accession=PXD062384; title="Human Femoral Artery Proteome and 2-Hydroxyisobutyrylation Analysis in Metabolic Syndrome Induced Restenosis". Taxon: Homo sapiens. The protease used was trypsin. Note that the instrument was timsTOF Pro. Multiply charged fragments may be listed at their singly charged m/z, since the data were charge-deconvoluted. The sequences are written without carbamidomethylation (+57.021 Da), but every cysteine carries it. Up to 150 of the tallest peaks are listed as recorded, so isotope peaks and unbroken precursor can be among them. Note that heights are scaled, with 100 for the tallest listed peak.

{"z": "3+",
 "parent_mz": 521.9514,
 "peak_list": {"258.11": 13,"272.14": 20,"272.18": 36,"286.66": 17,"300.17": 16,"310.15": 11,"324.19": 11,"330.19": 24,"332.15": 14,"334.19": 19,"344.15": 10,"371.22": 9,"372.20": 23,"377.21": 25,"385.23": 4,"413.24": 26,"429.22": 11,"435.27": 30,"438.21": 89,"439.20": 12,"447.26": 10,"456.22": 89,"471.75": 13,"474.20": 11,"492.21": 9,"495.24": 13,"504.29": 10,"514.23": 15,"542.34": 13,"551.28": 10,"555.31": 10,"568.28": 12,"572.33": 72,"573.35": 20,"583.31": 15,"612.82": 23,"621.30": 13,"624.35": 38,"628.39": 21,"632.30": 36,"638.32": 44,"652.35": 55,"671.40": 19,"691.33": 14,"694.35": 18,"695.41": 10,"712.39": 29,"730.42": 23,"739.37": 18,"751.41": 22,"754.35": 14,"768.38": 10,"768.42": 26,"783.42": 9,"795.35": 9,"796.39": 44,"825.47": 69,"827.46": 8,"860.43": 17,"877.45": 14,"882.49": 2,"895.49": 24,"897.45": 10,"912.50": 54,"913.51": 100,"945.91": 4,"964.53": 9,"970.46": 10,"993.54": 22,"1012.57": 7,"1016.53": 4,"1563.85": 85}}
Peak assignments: y3+ 435.27, y4+ 572.33, y4++ 286.66, y5+ 671.40, y7+ 825.47, y7++ 413.24, y8+ 912.50, b2+ 272.14, b4+ 456.22, b6+ 652.35, b7+ 739.37, b8+ 796.39, y4-NH3+ 555.31, y6-NH3+ 751.41, y8-NH3+ 895.49, y9-H2O+ 993.54, b4-H2O+ 438.21, b4-NH3+ 439.20, b12-H2O++ 612.82, a6+ 624.35, internal PVH 334.19
Interpretation: RDPSPVSGPVHLFR
Posterior probability: 99%
Alternative assignments: -
Error: +0.4 ppm
Share of listed intensity explained: 46%
Bond coverage: 8 of 13
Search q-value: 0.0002
From protein: N-acetylglucosamine-1-phosphotransferase subunit gamma (GNPTG, Q9UJJ9)
Location: 53-66
Neutral mass: 1562.832 Da